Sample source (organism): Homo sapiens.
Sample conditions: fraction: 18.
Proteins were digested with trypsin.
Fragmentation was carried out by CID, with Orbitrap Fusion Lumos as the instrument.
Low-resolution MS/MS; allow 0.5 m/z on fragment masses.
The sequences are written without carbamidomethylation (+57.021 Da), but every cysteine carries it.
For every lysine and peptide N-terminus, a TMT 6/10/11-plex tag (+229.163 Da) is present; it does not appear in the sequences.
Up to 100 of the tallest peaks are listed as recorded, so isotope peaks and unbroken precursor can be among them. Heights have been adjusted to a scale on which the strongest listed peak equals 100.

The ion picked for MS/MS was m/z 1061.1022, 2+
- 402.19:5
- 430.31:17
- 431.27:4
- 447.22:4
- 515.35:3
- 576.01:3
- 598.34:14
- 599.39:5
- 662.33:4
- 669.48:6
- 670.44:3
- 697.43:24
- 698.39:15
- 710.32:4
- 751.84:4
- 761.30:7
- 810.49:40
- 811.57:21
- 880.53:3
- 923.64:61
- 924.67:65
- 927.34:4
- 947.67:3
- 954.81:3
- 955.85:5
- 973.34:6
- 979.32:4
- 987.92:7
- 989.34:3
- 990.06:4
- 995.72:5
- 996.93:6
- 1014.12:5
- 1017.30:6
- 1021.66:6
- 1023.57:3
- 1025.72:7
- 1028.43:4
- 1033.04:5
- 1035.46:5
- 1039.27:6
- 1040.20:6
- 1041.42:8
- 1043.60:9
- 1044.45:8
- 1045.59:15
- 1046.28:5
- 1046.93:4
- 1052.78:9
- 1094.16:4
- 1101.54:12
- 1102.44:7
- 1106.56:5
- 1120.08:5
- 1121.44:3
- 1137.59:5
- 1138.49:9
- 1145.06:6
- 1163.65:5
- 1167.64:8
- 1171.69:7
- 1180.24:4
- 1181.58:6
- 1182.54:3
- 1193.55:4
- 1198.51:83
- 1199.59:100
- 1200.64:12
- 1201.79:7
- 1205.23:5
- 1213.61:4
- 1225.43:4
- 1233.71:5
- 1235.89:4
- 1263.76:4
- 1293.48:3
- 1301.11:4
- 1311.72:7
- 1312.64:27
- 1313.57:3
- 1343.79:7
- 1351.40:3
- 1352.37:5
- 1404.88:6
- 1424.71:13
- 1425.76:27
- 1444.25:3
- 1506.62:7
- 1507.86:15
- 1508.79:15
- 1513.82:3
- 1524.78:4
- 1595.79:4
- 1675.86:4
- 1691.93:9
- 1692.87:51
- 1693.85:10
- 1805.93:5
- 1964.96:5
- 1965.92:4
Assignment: SLPAVLLPGGPEVMELNR
Reliability: very high, 99%
PTMs: only the fixed ones
Monoisotopic mass: 2120.1867 Da
Error: +1.5 ppm
Bond coverage: 9 of 17
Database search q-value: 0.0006
Source protein: Rho guanine nucleotide exchange factor 28 (ARHGEF28, Q8N1W1)
Species: Homo sapiens
Order taken from the database: S1-L2, P3-A4, G10-E12, M14-R18
Fragment annotation:
- 430.31: b2
- 431.27: b2 iso1
- 598.34: b4
- 599.39: b4 iso1
- 662.33: y5
- 669.48: a5
- 697.43: b5
- 761.30: y6
- 810.49: b6
- 811.57: b6 iso1
- 923.64: b7
- 1044.45: y9
- 1101.54: y10
- 1102.44: y10 iso1
- 1181.58: y11-NH3
- 1182.54: y11-NH3 iso1
- 1198.51: y11
- 1311.72: y12
- 1424.71: y13
- 1691.93: y16